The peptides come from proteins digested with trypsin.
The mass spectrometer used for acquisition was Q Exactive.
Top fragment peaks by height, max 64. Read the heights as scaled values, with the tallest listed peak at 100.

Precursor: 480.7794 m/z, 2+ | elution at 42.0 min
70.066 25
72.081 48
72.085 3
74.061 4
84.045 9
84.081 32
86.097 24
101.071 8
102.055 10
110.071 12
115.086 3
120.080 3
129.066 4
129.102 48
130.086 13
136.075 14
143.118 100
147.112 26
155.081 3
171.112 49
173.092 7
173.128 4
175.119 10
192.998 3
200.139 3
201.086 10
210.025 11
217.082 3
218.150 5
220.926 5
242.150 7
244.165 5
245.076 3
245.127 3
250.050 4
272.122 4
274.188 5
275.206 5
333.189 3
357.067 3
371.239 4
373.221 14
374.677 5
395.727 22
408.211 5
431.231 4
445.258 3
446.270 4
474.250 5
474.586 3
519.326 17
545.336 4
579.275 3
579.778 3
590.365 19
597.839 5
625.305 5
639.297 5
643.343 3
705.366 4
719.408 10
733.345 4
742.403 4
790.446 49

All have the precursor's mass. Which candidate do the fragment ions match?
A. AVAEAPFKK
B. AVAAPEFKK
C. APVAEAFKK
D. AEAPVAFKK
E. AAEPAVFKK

Which one? A, AVAEAPFKK. Count of matched b and y ions: 10 for A, 8 for B, 3 for C, 5 for D and 4 for E.

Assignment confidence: high
Assignments:
147.11,y1
275.21,y2
519.33,y4
590.37,y5
719.41,y6
790.45,y7
395.73,y7²⁺
445.26,y8²⁺
171.11,b2
242.15,b3
129.10,y1-H2O
130.09,y1-NH3
143.12,a2
173.09,int(AE-CO)
201.09,int(AE)
245.13,int(PF)
272.12,int(AEA)
373.22,int(PFK)
70.07,imm(P)
72.08,imm(V)
84.05,imm(E-H2O)
84.08,imm(K-NH3)
102.06,imm(E)
120.08,imm(F)